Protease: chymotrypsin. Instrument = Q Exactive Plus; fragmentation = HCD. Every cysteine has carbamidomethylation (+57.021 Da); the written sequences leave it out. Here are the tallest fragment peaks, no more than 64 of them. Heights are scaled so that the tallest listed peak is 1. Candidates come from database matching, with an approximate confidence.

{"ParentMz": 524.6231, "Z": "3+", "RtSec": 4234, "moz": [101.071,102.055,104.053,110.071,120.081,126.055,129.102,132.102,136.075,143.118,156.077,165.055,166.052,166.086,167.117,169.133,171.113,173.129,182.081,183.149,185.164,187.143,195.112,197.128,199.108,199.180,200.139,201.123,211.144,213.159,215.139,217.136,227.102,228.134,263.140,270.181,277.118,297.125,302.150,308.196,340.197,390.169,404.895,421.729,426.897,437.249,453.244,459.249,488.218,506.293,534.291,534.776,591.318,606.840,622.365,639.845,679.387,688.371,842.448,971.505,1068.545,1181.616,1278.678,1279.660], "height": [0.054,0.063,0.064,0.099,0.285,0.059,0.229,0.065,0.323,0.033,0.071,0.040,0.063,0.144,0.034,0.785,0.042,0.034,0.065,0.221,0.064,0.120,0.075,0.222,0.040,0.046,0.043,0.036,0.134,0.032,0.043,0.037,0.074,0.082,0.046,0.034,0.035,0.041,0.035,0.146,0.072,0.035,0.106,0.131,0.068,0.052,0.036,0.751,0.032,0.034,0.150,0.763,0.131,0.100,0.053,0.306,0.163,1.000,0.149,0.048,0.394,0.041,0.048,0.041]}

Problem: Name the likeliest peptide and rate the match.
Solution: PVPPLPEYGGKVRY
How sure: near certain

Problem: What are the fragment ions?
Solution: 182.081 is y1 | 437.249 is y3 | 622.365 is y5 | 679.387 is y6 | 340.197 is y6++ | 842.448 is y7 | 421.729 is y7++ | 1068.545 is y9 | 534.776 is y9++ | 591.318 is y10++ | 1278.678 is y11 | 639.845 is y11++ | 426.897 is y11+++ | 688.371 is y12++ | 459.249 is y12+++ | 197.128 is b2 | 169.133 is a2 | 167.117 is internal-PP-CO | 183.149 is internal-PL-CO | 195.112 is internal-PP | 199.108 is internal-PE-CO | 211.144 is internal-PL | 227.102 is internal-PE | 308.196 is internal-PPL | 534.291 is internal-PPLPE | 102.055 is Imm-E | 136.075 is Imm-Y